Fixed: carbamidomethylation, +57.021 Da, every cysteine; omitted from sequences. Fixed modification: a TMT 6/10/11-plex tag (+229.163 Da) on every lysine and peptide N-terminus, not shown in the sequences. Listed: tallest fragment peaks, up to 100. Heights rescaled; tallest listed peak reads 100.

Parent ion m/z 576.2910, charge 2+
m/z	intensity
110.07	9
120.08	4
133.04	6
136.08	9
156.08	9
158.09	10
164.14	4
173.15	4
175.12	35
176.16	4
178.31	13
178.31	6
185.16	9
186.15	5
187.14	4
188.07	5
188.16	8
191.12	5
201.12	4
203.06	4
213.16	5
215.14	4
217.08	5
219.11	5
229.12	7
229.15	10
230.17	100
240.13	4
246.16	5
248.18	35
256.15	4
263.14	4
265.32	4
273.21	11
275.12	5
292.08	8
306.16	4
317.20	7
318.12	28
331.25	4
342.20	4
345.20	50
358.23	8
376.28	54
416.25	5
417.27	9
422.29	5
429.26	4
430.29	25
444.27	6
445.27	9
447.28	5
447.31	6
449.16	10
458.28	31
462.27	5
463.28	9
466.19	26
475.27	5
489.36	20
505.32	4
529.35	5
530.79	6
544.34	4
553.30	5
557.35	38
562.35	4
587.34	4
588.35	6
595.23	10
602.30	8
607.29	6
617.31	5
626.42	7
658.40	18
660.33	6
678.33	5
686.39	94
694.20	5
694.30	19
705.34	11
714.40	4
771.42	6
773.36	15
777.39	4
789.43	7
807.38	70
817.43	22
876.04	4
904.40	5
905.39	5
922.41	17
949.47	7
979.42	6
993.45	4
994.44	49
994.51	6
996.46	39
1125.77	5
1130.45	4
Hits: {"DLVEMCR": "99%"}
Modifications: only the fixed ones
Molecular formula: C44[13C]4H83N12[15N]O15S2
Calculated monoisotopic mass: 1150.5678 Da
Error: -0.3 ppm
Bond coverage: 6 of 6
Organism: Mus musculus
Peak labels: tag ion = 230.17 | b4 = 686.39 | y6 = 807.38 | b1 = 345.20 | b3 = 557.35 | y1 = 175.12 | b2 = 458.28 | y2-NH3 = 318.12 | y3 = 466.19 | a2 = 430.29 | b5 = 817.43 | y5 = 694.30 | a4 = 658.40 | y1-NH3 = 158.09 | y4 = 595.23 | y3-NH3 = 449.16 | a5 = 789.43 | a1 = 317.20 | imm. C(cam) = 133.04 | a3 = 529.35 | internal LVE = 342.20

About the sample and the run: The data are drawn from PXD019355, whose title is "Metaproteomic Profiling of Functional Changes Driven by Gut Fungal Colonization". organism=Mus musculus. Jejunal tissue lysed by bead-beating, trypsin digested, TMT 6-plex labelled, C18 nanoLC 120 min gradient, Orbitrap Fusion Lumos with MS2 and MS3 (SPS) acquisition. The proteins were cleaved with trypsin. Acquired on Orbitrap Fusion Lumos with HCD.